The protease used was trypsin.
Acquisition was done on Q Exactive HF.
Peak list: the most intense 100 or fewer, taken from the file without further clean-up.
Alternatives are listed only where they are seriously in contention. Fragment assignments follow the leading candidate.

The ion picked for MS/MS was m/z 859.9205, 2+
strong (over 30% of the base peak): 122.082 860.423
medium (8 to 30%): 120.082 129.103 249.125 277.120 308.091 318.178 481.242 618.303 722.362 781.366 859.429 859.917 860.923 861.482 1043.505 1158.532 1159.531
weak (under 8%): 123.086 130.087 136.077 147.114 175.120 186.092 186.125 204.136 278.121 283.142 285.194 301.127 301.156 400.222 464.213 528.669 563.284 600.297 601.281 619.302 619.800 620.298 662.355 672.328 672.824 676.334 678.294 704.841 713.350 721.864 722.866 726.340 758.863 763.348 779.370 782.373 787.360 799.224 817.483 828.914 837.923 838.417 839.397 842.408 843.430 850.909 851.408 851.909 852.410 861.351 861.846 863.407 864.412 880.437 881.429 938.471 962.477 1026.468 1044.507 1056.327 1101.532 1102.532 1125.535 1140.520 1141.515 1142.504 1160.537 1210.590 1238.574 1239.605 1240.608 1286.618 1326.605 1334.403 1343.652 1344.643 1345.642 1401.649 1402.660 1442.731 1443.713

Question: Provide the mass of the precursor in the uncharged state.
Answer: 1717.826 Da = 2 × (m/z − 1.00728).

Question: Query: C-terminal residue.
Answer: K = lysine.

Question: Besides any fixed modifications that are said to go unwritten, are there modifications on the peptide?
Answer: Nope.

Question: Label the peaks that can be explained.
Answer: y1 +K = 147.114, y2 +G = 204.136, y3 +N = 318.178, y4 +Y = 481.242, y5 +H = 618.303, y6 +Y = 781.366, y7 +V = 880.437, y8 +Y = 1043.505, y9 +D = 1158.532, y10 +K = 1286.618, y11 +G = 1343.652, y11^2 = 672.328, y12 +V = 1442.731, y12^2 = 721.864, b2 +FE = 277.120, b6 = 676.334, b7 +Y = 839.397, b8 +V = 938.471, b9 +Y = 1101.532, b10 +H = 1238.574, b11 +Y = 1401.649, y1-18 = 129.103, y1-17 = 130.087, y2-18 = 186.125, y3-17 = 301.156, y4-17 = 464.213, y5-17 = 601.281, y7-17 = 863.407, y8-17 = 1026.468, y9-18 = 1140.520, y11-17 = 1326.605, y12-17^2 = 713.350, a2 = 249.125, a10 = 1210.590, prec-18^2 = 850.909, prec^2 = 859.917, int(VGK) = 285.194, int(VGKD) = 400.222, imm. F = 120.082, imm. Y = 136.077, b2 13C = 278.121, y5 13C = 619.302, y11^2 13C = 672.824, y12^2 13C = 722.362, y12^2 13C2 = 722.866, y6 13C = 782.373, prec-18^2 13C = 851.408, prec-18^2 13C2 = 851.909, prec-18^2 13C3 = 852.410, prec^2 13C = 860.423, prec^2 13C2 = 860.923, y7-17 13C = 864.412, y8 13C = 1044.507, b9 13C = 1102.532, y9-18 13C = 1141.515, y9 13C = 1159.531, y9 13C2 = 1160.537, b11 13C = 1402.660

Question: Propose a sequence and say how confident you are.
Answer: FEVGKDYVYHYNGK
Reliability: very strong, 99%

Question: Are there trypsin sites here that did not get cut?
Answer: 1 missed: after K5.